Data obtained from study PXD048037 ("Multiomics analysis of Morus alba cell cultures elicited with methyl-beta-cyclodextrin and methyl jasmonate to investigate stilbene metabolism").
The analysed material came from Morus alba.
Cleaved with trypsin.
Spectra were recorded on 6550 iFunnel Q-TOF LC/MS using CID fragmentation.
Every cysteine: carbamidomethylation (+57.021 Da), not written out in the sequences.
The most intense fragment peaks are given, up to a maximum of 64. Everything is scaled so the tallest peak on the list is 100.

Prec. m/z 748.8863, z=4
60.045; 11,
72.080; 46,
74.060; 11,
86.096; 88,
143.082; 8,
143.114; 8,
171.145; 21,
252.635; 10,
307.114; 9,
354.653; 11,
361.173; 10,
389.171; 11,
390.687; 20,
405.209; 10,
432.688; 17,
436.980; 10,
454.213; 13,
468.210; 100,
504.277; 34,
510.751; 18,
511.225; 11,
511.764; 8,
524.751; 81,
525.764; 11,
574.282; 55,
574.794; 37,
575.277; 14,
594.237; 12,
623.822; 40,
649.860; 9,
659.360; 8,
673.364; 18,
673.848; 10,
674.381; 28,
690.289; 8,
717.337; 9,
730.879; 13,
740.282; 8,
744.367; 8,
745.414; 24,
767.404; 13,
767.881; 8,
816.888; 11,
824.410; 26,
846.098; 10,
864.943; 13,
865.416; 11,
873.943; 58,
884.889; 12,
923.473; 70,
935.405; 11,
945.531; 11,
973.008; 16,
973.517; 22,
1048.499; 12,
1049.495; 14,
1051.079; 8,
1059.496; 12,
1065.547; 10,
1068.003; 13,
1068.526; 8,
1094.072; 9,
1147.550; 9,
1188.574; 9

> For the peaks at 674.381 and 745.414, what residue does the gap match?
They sit 71.033 apart, and that matches alanine (A) (residue mass 71.037).

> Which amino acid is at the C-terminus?
R (arginine).

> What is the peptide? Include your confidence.
SMTHHNVGALVVVNSEEDKSIAGIVTER (99%)

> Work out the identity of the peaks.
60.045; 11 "a1+",
72.080; 46 "imm V",
74.060; 11 "imm T",
86.096; 88 "imm L/I",
143.082; 8 "unassigned",
143.114; 8 "unassigned",
171.145; 21 "unassigned",
252.635; 10 "unassigned",
307.114; 9 "unassigned",
354.653; 11 "b6++",
361.173; 10 "unassigned",
389.171; 11 "unassigned",
390.687; 20 "unassigned",
405.209; 10 "y3+",
432.688; 17 "b8++",
436.980; 10 "unassigned",
454.213; 13 "unassigned",
468.210; 100 "b9++",
504.277; 34 "y4+",
510.751; 18 "unassigned",
511.225; 11 "unassigned",
511.764; 8 "unassigned",
524.751; 81 "b10++",
525.764; 11 "unassigned",
574.282; 55 "b11++",
574.794; 37 "unassigned",
575.277; 14 "unassigned",
594.237; 12 "b5+",
623.822; 40 "b12++",
649.860; 9 "unassigned",
659.360; 8 "y12++",
673.364; 18 "b13++",
673.848; 10 "unassigned",
674.381; 28 "y6+",
690.289; 8 "b6-H2O+",
717.337; 9 "unassigned",
730.879; 13 "unassigned",
740.282; 8 "unassigned",
744.367; 8 "unassigned",
745.414; 24 "y7+",
767.404; 13 "y14++",
767.881; 8 "unassigned",
816.888; 11 "unassigned",
824.410; 26 "y15++",
846.098; 10 "unassigned",
864.943; 13 "y16-H2O++",
865.416; 11 "unassigned",
873.943; 58 "y16++",
884.889; 12 "unassigned",
923.473; 70 "y17++",
935.405; 11 "b9+",
945.531; 11 "y9+",
973.008; 16 "y18++",
973.517; 22 "y18++ iso1",
1048.499; 12 "b10+",
1049.495; 14 "b10+ iso1",
1051.079; 8 "unassigned",
1059.496; 12 "b20-NH3++",
1065.547; 10 "unassigned",
1068.003; 13 "b20++",
1068.526; 8 "unassigned",
1094.072; 9 "unassigned",
1147.550; 9 "b11+",
1188.574; 9 "b23++"